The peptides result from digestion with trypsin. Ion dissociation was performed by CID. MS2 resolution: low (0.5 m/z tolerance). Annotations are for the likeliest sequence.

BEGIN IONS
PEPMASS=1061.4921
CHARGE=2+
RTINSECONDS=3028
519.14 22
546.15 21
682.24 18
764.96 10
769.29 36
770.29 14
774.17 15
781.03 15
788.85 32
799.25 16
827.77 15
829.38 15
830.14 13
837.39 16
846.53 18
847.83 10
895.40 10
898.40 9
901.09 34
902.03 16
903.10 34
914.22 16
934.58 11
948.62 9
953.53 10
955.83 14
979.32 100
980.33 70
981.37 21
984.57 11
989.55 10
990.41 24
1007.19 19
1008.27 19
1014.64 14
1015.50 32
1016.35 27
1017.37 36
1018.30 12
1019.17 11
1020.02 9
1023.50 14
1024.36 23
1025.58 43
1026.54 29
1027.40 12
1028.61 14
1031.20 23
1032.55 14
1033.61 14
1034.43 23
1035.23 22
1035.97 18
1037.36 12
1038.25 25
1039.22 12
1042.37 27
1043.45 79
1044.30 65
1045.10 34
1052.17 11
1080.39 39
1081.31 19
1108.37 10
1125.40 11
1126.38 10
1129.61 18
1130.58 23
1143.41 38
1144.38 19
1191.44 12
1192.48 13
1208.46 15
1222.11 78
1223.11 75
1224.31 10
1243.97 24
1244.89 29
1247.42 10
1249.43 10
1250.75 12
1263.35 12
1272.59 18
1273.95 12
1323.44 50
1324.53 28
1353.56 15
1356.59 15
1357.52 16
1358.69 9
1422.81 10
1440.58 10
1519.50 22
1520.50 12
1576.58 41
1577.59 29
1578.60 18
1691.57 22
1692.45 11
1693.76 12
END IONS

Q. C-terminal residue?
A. Lysine, symbol K.

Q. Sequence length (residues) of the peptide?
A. It has 20 residues.

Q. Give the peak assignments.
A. [(519.14, "y5"), (769.29, "y7 +SY"), (979.32, "y9 +PL"), (1080.39, "y10 +T"), (1208.46, "y11 +Q"), (1323.44, "y12 +D"), (1519.50, "y14 +PV"), (1576.58, "y15 +G"), (788.85, "y15 2+"), (1691.57, "y16 +D"), (903.10, "y17 2+ +I"), (546.15, "b5"), (799.25, "b8 +GPV"), (914.22, "b9 +D"), (1042.37, "b10 +Q"), (1143.41, "b11 +T"), (1353.56, "b13 +PL"), (1440.58, "b14 +S"), (1191.44, "y11-NH3"), (1024.36, "b10-H2O"), (1125.40, "b11-H2O"), (682.24, "y6 or b7-H2O"), (770.29, "y7 iso1"), (980.33, "y9 iso1"), (1081.31, "y10 iso1"), (1144.38, "b11 iso1"), (1324.53, "y12 iso1"), (1520.50, "y14 iso1"), (1577.59, "y15 iso1"), (1692.45, "y16 iso1")]

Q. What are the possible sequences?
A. STEIDGPVDQTPLSYDAEGK
Chance of being right: 99%

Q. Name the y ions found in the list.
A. y5, y7, y9, y10, y11, y12, y14, y15, y16 and y17.